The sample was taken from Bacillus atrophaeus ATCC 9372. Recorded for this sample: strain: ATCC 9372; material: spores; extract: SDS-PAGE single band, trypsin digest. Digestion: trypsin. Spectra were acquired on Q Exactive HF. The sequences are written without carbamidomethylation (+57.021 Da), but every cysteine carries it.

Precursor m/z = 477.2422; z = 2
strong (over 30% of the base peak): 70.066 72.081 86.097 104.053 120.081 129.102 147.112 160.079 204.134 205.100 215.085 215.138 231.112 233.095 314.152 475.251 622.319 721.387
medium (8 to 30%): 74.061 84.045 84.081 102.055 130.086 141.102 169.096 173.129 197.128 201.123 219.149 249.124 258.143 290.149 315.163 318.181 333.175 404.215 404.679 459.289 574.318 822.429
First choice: MTVFAAEGK
How sure: 0.99
Modified residues: none
Precursor mass error: +1.1 ppm
Bonds covered: 8 of 8
Protein: OxdC1 (BATR1942_09125, A0ABM5LXZ9)
Location: 297-305
Order not fixed by the main ion series: none
Fragment matches:
| m/z | ion |
|---|---|
| 72.081 | immonium V |
| 74.061 | immonium T |
| 84.045 | immonium E-H2O |
| 84.081 | immonium K-NH3 |
| 102.055 | immonium E |
| 104.053 | immonium M |
| 120.081 | immonium F |
| 129.102 | y1-H2O+ |
| 130.086 | y1-NH3+ |
| 147.112 | y1+ |
| 173.129 | internal TV-CO |
| 201.123 | internal TV |
| 204.134 | y2+ |
| 205.100 | a2+ |
| 215.085 | b2-H2O+ |
| 233.095 | b2+ |
| 290.149 | internal FAA |
| 314.152 | b3-H2O+ |
| 315.163 | y3-H2O+ |
| 318.181 | internal VFA |
| 333.175 | y3+ |
| 404.215 | y4+ |
| 475.251 | y5+ |
| 622.319 | y6+ |
| 721.387 | y7+ |
| 822.429 | y8+ |